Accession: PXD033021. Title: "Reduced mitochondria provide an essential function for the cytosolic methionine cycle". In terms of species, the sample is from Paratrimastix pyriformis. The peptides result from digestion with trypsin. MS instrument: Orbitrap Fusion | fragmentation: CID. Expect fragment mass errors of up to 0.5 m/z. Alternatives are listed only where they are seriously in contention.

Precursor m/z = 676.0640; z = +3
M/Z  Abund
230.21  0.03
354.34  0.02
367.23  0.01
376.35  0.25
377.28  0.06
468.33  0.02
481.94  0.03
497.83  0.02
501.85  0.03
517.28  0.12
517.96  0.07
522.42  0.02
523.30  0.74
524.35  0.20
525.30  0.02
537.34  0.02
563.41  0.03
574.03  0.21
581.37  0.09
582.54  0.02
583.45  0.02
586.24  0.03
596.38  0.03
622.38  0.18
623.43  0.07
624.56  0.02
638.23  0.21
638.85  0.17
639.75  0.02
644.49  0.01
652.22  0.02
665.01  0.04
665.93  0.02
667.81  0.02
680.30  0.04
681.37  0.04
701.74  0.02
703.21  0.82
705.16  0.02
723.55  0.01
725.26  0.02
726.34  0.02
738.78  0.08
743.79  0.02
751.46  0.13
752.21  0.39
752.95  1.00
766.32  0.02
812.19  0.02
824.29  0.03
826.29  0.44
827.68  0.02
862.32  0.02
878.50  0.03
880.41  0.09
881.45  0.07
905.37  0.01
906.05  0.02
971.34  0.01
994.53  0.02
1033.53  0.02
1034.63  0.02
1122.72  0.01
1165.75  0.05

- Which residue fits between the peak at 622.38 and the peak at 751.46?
  Taking the difference yields 129.08, in agreement with glutamate (E), residue mass 129.04.

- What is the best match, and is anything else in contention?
  [TMT6plex]-HTIVPQGALEEVFK[TMT6plex]
Confidence in the match: 0.99

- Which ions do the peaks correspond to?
  b(1)+ 367.23
y(1)+ or y(4)++ 376.35
b(2)+ 468.33
b(7)++ 481.94
b(8)++ 517.28
y(2)+ 523.30
y(2)+ M+1 524.35
b(3)-H2O+ 563.41
b(9)++ 574.03
b(3)+ 581.37
b(3)+ M+1 582.54
y(3)+ 622.38
y(3)+ M+1 623.43
b(10)++ 638.23
b(4)+ 680.30
b(11)++ 703.21
y(4)+ 751.46
b(12)++ 752.21
b(13)++ 826.29
y(5)+ 880.41
y(5)+ M+1 881.45
b(8)+ 1033.53

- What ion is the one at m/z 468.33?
  m/z 468.33 is identified as b(2)+, representing the first 2 residues (HT), charge 1+.

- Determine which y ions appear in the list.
  y2, y3, y4 and y5.

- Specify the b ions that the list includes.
  b1, b2, b3, b4, b7, b8, b9, b10, b11, b12 and b13.